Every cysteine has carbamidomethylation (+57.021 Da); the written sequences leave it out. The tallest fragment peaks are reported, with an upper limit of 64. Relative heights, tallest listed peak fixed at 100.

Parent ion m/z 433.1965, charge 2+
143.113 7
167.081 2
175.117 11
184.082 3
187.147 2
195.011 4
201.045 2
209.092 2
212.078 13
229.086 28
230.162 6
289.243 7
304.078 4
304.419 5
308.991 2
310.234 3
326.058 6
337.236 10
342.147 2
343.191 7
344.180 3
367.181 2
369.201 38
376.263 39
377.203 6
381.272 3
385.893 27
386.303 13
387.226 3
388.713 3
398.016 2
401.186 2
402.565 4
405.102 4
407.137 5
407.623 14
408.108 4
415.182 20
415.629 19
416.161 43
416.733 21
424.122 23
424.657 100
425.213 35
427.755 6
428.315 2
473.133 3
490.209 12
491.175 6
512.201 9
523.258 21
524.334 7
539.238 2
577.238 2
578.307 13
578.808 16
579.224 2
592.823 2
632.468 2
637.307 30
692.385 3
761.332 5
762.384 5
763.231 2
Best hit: NNNFSNR (confidence 0.99)
Mods: none
Elemental formula: C34H52N14O13
Monoisotopic mass: 864.3838 Da
Precursor error: -6.2 ppm
Intensity explained: 15%
Cleavages seen: 5 of 6
Measured neutral mass: 864.378 Da
Order not fixed by the main ion series: none
Fragment ions: 175.12 = y1 | 229.09 = b2 | 367.18 = y6-H2O^2+ | 490.21 = b4 | 523.26 = y4 | 577.24 = b5 | 637.31 = y5

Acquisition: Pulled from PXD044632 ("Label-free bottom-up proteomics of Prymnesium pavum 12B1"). Material from Prymnesium parvum was analysed. Recorded for this sample: strain: 12B1; material: lyophilized cell pellet; extract: tryptic peptides (urea/SDS lysate). Protease: trypsin. Acquired on Orbitrap Fusion with CID.